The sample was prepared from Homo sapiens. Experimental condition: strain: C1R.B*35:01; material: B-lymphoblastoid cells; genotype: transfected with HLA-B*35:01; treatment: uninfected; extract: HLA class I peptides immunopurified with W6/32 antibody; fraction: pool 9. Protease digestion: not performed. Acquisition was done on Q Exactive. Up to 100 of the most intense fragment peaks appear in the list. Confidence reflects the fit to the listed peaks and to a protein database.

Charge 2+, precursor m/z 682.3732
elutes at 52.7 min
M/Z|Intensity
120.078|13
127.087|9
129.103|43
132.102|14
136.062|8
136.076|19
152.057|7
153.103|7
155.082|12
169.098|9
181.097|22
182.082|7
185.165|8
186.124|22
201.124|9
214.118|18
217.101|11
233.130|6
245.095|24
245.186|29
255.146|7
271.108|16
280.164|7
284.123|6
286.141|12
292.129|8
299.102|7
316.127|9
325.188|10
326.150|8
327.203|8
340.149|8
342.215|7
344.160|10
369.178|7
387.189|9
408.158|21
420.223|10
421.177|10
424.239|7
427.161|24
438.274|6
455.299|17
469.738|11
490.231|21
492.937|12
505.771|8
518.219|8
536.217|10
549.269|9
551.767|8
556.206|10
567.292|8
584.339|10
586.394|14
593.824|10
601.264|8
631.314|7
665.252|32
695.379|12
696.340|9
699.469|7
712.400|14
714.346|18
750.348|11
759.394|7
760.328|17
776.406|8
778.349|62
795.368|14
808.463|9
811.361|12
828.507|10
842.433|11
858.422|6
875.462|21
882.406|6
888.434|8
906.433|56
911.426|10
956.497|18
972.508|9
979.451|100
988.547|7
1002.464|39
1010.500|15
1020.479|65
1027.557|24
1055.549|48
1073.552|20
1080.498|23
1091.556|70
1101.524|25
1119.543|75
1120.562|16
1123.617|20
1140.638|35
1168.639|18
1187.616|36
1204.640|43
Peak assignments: 132.102 is y1+, 136.076 is imm Y, 181.097 is b2-CH4SO+, 217.101 is a2+, 245.095 is b2+, 245.186 is y2+, 327.203 is int(NVI), 342.215 is int(KNV), 344.160 is b3-CH4SO+, 408.158 is b3+, 455.299 is int(IKNV), 536.217 is b4+, 551.767 is b9-NH3++, 586.394 is y5+, 601.264 is b5-CH4SO+, 665.252 is b5+, 699.469 is y6+, 714.346 is b6-CH4SO+, 750.348 is a6+, 760.328 is b6-H2O+, 778.349 is b6+, 828.507 is y7+, 888.434 is b7-H2O+, 906.433 is b7+, 1002.464 is b8-H2O+, 1020.479 is b8+, 1055.549 is b9-CH4SO+, 1091.556 is a9+, 1101.524 is b9-H2O+, 1119.543 is b9+, 1168.639 is b10-CH4SO+
Suggested sequence: M[+15.9949]PYQEIKNVIL - 0.99
Mods: oxidation on M1 | Chemical formula: C62H102N14O18S | Calculated monoisotopic mass: 1362.7217 Da | Protein: Protein diaphanous homolog 1 (DIAPH1, O60610) | Residues: 869-879 | Organism: Homo sapiens | Precursor neutral mass: 1362.732 Da